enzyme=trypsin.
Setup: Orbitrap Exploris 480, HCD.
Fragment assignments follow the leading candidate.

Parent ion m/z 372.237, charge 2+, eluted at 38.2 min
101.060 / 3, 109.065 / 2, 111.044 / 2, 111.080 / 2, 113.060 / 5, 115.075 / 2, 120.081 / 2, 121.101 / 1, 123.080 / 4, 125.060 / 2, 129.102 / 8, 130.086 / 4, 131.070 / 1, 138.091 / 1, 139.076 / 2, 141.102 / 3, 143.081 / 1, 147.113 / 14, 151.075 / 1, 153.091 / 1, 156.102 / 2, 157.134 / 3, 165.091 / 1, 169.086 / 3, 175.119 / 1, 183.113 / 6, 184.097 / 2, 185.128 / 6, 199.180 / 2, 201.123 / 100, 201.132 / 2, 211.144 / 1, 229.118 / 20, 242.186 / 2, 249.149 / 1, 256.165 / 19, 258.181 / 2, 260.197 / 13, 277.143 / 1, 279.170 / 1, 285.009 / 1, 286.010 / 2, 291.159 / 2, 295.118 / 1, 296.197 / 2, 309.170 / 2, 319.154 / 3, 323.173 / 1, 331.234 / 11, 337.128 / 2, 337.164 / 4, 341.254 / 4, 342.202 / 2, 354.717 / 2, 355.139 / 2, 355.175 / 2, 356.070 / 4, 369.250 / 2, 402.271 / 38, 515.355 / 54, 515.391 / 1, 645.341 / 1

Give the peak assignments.
ion	m/z
a(2)	201.123
y(5)	515.355
y(4)	402.271
b(2)	229.118
internal IAA	256.165
y(1)	147.113
y(2)	260.197
y(3)	331.234
y(1)-H2O	129.102
internal IA	185.128
y(1)-NH3	130.086
internal IA-CO	157.134
internal LIAA	369.250
y(2)-H2O	242.186
b(3)	342.202
y(5)++	258.181
internal AA	143.081

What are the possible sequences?
DLIAALK [firm, 99%]

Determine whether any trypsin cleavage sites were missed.
It has none.

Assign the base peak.
m/z 201.123 is a(2): the first 2 residues (DL), charge 1+, minus CO.

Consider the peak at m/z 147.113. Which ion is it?
m/z 147.113 represents y(1), namely the last residue (K), charge 1+.